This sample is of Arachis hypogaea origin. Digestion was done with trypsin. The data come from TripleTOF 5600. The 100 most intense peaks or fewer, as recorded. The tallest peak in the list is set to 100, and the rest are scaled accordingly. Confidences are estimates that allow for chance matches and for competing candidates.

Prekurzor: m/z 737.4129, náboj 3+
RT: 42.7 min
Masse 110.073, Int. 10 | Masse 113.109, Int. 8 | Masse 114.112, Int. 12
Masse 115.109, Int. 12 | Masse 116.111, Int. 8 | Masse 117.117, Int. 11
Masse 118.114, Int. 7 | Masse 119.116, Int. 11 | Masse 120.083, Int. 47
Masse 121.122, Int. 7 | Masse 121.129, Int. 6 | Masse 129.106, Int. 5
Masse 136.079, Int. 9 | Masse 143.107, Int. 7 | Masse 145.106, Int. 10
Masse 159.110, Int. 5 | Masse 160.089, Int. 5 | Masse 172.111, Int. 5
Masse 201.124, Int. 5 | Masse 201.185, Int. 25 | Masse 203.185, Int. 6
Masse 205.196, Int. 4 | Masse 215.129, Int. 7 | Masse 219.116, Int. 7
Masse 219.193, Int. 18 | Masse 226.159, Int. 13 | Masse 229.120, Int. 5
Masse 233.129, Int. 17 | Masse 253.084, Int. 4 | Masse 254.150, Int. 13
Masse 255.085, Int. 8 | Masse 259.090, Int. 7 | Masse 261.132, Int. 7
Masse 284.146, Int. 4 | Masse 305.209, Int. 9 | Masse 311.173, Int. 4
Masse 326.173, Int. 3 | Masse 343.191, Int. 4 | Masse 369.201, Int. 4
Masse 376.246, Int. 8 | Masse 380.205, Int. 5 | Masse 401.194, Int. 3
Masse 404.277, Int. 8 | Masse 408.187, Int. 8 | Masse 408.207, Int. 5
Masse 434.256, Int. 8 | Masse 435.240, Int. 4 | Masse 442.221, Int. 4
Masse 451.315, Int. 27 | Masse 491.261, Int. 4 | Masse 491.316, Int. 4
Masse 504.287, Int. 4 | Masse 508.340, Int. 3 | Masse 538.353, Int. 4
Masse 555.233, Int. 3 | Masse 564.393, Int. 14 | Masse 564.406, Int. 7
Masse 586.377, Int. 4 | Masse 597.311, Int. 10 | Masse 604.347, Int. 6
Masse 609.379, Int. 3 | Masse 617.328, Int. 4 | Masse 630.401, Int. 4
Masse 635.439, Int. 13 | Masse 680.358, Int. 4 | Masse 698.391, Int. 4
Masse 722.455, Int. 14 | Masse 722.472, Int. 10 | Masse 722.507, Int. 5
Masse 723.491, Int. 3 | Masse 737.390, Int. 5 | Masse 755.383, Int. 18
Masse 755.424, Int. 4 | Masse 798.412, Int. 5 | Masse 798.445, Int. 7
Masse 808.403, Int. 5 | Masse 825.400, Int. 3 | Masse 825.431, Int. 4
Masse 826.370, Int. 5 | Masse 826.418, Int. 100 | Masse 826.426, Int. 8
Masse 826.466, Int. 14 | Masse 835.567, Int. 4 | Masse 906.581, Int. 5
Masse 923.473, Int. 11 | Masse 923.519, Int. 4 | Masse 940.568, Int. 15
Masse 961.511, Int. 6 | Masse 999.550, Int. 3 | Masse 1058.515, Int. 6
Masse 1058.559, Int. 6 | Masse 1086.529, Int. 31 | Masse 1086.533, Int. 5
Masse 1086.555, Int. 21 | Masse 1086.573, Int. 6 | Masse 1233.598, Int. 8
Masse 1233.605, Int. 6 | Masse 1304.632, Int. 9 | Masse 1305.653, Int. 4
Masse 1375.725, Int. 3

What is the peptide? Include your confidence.
(itraq8)-EYTGAPYFAAISALK(itraq8), 0.99

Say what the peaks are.
113.11 is reporter, 114.11 is reporter, 115.11 is reporter, 116.11 is reporter, 117.12 is reporter, 118.11 is reporter, 119.12 is reporter, 121.12 is reporter, 136.08 is imm. Y, 226.16 is y1++, 305.21 is whole tag, 408.19 is internal-PYF, 434.26 is b1, 451.32 is y1, 564.41 is y2, 597.31 is b2, 635.44 is y3, 680.36 is b3-H2O, 722.47 is y4, 755.38 is b4, 798.45 is y13-H2O++, 808.40 is b5-H2O, 826.43 is b5, 835.57 is y5, 906.58 is y6, 923.47 is b6, 1086.53 is b7, 1233.61 is b8, 1304.63 is b9